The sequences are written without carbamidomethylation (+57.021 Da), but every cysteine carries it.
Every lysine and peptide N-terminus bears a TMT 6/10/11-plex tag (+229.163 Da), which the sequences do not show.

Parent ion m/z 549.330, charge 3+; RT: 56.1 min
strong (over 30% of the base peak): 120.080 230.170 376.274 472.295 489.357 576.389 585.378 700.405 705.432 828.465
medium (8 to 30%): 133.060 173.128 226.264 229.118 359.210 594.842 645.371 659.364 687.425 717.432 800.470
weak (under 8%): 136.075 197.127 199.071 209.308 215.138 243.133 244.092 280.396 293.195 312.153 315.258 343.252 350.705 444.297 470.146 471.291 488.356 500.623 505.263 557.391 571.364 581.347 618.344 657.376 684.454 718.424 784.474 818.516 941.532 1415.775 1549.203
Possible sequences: {"EILDQLESLK": "99%"}
PTMs: only the fixed ones; Calculated mass: 1644.9704 Da; Matched intensity: 72%; Cleavages seen: 9 of 9; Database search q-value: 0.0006; Protein match: Centrosomal protein of 63 kDa (CEP63, Q96MT8); Protein positions: 461-470; Neutral mass: 1644.968 Da; Order taken from the database: none
Interpreted peaks:
internal LE-CO: 215.138
internal LD: 229.118
intact tag: 230.170
internal LE: 243.133
internal DQ: 244.092
b1+: 359.210
y1+: 376.274
a2+: 444.297
b2+: 472.295
y2+: 489.357
y3+: 576.389
b3+: 585.378
y4-H2O+: 687.425
b4+: 700.405
y4+: 705.432
a5+: 800.470
y5+: 818.516
b5+: 828.465

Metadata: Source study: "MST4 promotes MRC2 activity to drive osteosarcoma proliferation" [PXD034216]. The sample comes from Homo sapiens. The sample: strain: SaOS-2; material: osteosarcoma cells; tmt mix: MST4 overexpression and empty vector control, three replicates each. The peptides result from digestion with trypsin. Instrument: Orbitrap Fusion (fragmentation by HCD).